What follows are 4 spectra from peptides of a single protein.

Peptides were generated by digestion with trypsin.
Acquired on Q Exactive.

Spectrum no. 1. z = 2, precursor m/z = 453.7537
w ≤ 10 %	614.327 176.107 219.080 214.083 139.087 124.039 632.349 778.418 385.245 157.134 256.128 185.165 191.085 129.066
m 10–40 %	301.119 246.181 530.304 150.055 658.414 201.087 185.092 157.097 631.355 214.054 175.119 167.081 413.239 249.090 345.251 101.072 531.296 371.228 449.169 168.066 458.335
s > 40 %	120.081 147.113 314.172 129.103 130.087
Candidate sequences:
1. TM(+15.99)AEIVVK (high)
What each peak is: 129.103 y1-H2O, 130.087 y1-NH3, 147.113 y1, 185.092 b2-CH4SO, 246.181 y2, 249.090 b2, 256.128 b3-CH4SO, 314.172 internal AEI, 345.251 y3, 413.239 internal AEIV, 449.169 b4, 458.335 y4, 658.414 y6

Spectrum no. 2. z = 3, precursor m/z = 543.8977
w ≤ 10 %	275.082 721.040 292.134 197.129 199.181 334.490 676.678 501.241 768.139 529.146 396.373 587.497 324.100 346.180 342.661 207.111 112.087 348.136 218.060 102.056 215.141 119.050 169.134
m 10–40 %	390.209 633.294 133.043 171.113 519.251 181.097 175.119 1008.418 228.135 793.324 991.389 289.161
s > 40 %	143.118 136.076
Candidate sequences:
1. GIGAYC(+57.02)GGTC(+57.02)NETNR (high)
What each peak is: 102.056 E immonium, 112.087 R-NH3 immonium, 133.043 C(cam) immonium, 136.076 Y immonium, 143.118 a2, 171.113 b2, 175.119 y1, 218.060 internal C(+57.02)G, 228.135 b3, 275.082 internal C(+57.02)N, 289.161 y2, 324.100 internal YC(+57.02), 390.209 y3, 501.241 y4-H2O, 519.251 y4, 633.294 y5, 793.324 y6, 991.389 y9-NH3, 1008.418 y9

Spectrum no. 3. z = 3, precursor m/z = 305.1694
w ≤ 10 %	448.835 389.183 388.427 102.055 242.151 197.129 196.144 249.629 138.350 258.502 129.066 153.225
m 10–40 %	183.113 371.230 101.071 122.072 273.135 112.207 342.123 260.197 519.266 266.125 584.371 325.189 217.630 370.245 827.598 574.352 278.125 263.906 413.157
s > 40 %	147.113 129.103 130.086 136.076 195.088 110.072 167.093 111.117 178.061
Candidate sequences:
1. AGHM(+15.99)IQIK (high)
What each peak is: 101.071 a2, 110.072 H immonium, 129.066 b2, 129.103 y1-H2O, 130.086 y1-NH3, 147.113 y1, 260.197 y2, 266.125 b3, 342.123 internal GHM(+15.99), 370.245 y3-H2O, 371.230 y3-NH3, 389.183 internal M(+15.99)IQ, 413.157 b4

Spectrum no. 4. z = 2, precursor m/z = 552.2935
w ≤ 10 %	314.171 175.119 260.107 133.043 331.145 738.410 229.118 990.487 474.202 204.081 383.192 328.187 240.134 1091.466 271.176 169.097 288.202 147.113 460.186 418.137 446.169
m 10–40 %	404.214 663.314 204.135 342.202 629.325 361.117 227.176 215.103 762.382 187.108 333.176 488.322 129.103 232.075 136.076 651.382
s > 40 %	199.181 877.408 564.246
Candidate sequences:
1. IIDVVC(+57.02)AEGK (high)
What each peak is: 129.103 y1-H2O, 133.043 C(cam) immonium, 147.113 y1, 187.108 y2-NH3, 199.181 a2, 204.081 internal C(+57.02)A-CO, 204.135 y2, 215.103 internal DV, 227.176 b2, 229.118 internal ID, 232.075 internal C(+57.02)A, 260.107 internal VC(+57.02), 314.171 internal DVV, 328.187 internal IDV, 331.145 internal VC(+57.02)A, 333.176 y3, 342.202 b3, 361.117 internal C(+57.02)AE, 404.214 y4, 418.137 internal C(+57.02)AEG, 460.186 internal VC(+57.02)AE, 474.202 internal DVVC(+57.02), 564.246 y5, 663.314 y6, 762.382 y7, 877.408 y8, 990.487 y9

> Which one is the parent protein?
methylaspartate ammonia-lyase (TPE_1176, S6A3L3, Treponema pedis).

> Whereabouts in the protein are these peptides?
IIDVVCAEGK (3-12), TMAEIVVK (149-156), AGHMIQIK (324-331), GIGAYCGGTCNETNR (352-366).

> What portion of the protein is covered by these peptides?
41 of 412 residues (10%).